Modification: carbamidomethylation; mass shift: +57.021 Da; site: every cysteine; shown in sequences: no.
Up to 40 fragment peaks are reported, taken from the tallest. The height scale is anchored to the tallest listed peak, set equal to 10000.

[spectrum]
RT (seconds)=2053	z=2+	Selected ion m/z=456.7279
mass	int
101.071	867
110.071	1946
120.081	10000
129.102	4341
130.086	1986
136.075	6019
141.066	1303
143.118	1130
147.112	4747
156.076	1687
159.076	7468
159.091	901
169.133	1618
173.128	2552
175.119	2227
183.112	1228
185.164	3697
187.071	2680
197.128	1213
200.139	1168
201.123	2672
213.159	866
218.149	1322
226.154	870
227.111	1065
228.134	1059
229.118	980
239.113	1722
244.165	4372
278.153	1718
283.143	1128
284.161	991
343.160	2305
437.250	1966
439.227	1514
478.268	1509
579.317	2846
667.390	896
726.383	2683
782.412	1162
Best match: DAFTSLMK, near certain, 99%
Mods: none
Chemical formula: C40H65N9O13S
Calculated monoisotopic mass: 911.4423 Da
Mass error: -1.1 ppm
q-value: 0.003
Order not fixed by the main ion series: D1-A2, S5-L6
Interpreted peaks: [(120.081, "imm. F"), (129.102, "y1-H2O"), (130.086, "y1-NH3"), (147.112, "y1"), (159.076, "a2"), (187.071, "b2"), (278.153, "y2"), (478.268, "y4"), (579.317, "y5"), (726.383, "y6")]

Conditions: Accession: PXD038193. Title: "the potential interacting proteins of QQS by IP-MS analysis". The sample comes from Arabidopsis thaliana. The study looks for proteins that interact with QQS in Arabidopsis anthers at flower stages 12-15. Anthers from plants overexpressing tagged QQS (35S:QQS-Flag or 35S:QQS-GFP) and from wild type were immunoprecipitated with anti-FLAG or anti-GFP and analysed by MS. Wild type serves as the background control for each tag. The sample: material: anthers; time: flower stage 12-15; genotype: wild type; extract: anti-FLAG immunoprecipitation. The protein sample was treated with trypsin for digestion. Setup: LTQ, HCD.